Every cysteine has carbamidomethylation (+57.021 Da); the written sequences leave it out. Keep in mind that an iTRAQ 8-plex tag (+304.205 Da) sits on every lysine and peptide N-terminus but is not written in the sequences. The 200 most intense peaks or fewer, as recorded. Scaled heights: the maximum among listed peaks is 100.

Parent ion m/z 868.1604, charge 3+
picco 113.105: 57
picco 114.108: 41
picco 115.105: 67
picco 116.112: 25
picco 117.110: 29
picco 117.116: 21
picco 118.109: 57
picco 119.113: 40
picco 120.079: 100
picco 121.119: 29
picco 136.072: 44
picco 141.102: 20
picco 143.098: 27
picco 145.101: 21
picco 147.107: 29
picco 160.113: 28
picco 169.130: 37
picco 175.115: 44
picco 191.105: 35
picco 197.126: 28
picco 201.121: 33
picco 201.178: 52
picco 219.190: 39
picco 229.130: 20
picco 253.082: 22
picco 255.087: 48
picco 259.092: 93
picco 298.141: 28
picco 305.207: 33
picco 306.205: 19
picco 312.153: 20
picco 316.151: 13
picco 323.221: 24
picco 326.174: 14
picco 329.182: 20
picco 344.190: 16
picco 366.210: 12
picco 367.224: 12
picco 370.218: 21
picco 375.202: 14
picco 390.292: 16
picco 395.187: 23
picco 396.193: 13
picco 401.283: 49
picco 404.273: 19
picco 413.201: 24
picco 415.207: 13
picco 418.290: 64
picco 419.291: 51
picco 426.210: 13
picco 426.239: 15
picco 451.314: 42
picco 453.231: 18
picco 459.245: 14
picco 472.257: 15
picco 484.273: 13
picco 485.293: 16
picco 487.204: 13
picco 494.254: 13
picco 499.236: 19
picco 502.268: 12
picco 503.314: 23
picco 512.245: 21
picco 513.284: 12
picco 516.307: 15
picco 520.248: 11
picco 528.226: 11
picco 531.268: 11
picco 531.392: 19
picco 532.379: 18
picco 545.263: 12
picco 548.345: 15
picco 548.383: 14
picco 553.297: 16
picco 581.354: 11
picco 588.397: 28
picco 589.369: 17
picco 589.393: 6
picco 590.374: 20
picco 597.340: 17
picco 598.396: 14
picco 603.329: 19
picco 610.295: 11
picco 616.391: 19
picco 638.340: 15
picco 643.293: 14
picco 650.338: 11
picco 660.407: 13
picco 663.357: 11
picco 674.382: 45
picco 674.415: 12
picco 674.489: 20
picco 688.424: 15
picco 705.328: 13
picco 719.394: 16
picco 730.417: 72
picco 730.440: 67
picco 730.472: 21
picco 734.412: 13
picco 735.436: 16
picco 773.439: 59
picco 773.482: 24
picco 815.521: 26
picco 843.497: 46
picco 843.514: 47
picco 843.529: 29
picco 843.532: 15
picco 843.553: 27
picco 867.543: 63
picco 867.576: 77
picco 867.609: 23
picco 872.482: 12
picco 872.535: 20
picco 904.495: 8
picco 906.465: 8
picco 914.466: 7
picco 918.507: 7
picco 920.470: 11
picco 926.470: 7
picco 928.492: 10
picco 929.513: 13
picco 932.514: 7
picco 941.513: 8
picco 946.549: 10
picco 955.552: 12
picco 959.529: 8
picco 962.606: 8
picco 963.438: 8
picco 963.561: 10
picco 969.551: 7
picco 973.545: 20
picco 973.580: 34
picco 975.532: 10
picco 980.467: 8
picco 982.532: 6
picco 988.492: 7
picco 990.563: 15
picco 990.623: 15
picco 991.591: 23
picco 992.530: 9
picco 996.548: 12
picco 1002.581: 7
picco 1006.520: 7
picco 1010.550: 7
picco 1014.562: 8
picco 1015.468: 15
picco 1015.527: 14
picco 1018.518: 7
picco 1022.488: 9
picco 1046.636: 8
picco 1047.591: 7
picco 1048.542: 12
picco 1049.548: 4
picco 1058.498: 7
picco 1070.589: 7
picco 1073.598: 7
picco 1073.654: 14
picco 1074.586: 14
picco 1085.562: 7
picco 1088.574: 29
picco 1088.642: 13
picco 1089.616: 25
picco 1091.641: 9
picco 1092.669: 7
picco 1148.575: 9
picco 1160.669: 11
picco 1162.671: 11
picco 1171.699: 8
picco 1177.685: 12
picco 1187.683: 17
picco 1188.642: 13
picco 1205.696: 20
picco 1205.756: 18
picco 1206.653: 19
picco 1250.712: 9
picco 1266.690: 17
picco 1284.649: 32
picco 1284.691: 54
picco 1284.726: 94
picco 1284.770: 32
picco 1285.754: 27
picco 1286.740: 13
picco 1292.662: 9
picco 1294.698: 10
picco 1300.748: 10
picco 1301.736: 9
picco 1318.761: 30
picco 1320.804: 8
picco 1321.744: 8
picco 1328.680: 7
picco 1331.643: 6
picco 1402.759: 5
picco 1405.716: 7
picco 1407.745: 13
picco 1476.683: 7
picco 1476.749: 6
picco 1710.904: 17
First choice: PTLNLFTNIPVDTVVASDILR
Confidence: high, 99%
Modified residues: only the fixed ones
Elemental formula: C111[13C]7H196N29[15N]O35
Theoretical neutral mass: 2601.4685 Da
Precursor mass error: -3.5 ppm
Explained intensity: 30%
Fragment matches: {"113.105": "reporter", "114.108": "reporter", "115.105": "reporter", "116.112": "reporter", "117.110": "reporter", "117.116": "reporter", "118.109": "reporter", "119.113": "reporter", "121.119": "reporter", "175.115": "y1", "298.141": "int(VDT-H2O)", "312.153": "int(PVD)", "316.151": "int(VDT)", "329.182": "y6-NH3(2+)", "375.202": "int(NLF)", "401.283": "y3", "413.201": "int(PVDT)", "485.293": "b2-H2O", "503.314": "b2", "516.307": "y4", "588.397": "a3", "598.396": "b3-H2O", "616.391": "b3", "674.382": "y6", "730.440": "b4", "734.412": "y20(3+)", "773.439": "y7", "843.529": "b5", "872.535": "y8", "928.492": "y17-NH3(2+)", "955.552": "y9-H2O", "973.580": "y9", "1070.589": "y10-H2O", "1088.574": "y10", "1091.641": "b7", "1177.685": "a8", "1187.683": "y11", "1188.642": "b8-NH3", "1205.696": "b8", "1266.690": "y12-H2O", "1284.726": "y12", "1300.748": "b9-H2O", "1301.736": "b9-NH3", "1318.761": "b9"}

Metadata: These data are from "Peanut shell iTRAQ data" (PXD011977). The sample derives from Arachis hypogaea. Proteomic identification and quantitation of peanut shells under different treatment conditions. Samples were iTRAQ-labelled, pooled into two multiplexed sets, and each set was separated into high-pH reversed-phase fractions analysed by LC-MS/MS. Proteolytic enzyme: trypsin. Instrument of acquisition: TripleTOF 5600.